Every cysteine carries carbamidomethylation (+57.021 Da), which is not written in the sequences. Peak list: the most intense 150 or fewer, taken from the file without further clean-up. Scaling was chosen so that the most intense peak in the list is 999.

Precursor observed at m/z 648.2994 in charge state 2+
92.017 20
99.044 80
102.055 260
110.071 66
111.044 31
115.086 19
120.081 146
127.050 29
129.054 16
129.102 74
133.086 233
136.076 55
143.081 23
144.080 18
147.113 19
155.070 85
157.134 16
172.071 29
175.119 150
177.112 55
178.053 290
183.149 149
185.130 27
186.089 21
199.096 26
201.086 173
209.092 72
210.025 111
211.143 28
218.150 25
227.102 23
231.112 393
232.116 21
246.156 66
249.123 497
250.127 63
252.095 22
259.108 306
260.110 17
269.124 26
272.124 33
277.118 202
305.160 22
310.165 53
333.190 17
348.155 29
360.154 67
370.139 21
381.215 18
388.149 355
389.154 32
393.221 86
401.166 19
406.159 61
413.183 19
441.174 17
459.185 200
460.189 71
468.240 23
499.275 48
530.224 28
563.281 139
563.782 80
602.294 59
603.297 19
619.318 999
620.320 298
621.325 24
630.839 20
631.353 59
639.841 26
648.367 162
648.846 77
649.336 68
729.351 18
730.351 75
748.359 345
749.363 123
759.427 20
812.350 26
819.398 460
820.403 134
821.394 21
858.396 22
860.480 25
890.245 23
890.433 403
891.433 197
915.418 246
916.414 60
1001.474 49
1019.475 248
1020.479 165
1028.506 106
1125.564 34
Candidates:
1. EFEAAEPEFAR [99%]
Modifications: none | Molecular formula: C58H82N14O20 | Calculated mass: 1294.5830 Da | Mass error: +1.0 ppm | Share of listed intensity explained: 66% | Species: Amycolatopsis mediterranei | Precursor neutral mass: 1294.584 Da | Order not shown by the fragments: E1-F2, P7-E8
Annotation: y(1)+ at 175.119, y(2)+ at 246.156, y(3)+ at 393.221, y(5)+ at 619.318, y(5)++ at 310.165, y(6)+ at 748.359, y(7)+ at 819.398, y(8)+ at 890.433, y(9)+ at 1019.475, b(2)+ at 277.118, b(3)+ at 406.159, y(5)-NH3+ at 602.294, y(6)-H2O+ at 730.351, y(9)-H2O+ at 1001.474, b(2)-H2O+ at 259.108, b(3)-H2O+ at 388.149, b(4)-H2O+ at 459.185, b(5)-H2O+ at 530.224, a(1)+ at 102.055, a(2)+ at 249.123, internal AA-CO at 115.086, internal AA at 143.081, internal EA at 201.086, internal EP-H2O at 209.092, internal EP at 227.102, internal EAA at 272.124, internal FEA at 348.155, internal EAAE at 401.166, Imm-F at 120.081, a(2)+ 13C at 250.127, b(2)-H2O+ 13C at 260.110, b(3)-H2O+ 13C at 389.154, b(4)-H2O+ 13C at 460.189, y(5)-NH3+ 13C at 603.297, y(5)+ 13C at 620.320, y(5)+ 13C2 at 621.325, y(6)+ 13C at 749.363, y(7)+ 13C at 820.403, y(8)+ 13C at 891.433, y(9)+ 13C at 1020.479
Looks chimeric with: GNPLGENFSYAK (2+), giving y(1)+ at 147.113, b(2)+ at 172.071, y(2)+ at 218.150, b(3)+ at 269.124, y(3)+ at 381.215, y(4)+ at 468.240, y(6)+ at 729.351, y(7)+ at 858.396, y(8)+ at 915.418, b(9)+ at 916.414, y(9)+ at 1028.506

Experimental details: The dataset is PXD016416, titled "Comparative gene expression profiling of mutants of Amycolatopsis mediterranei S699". The sample material stems from Amycolatopsis mediterranei S699. The sample: material: cells. Digest: trypsin. Data acquired on Q Exactive.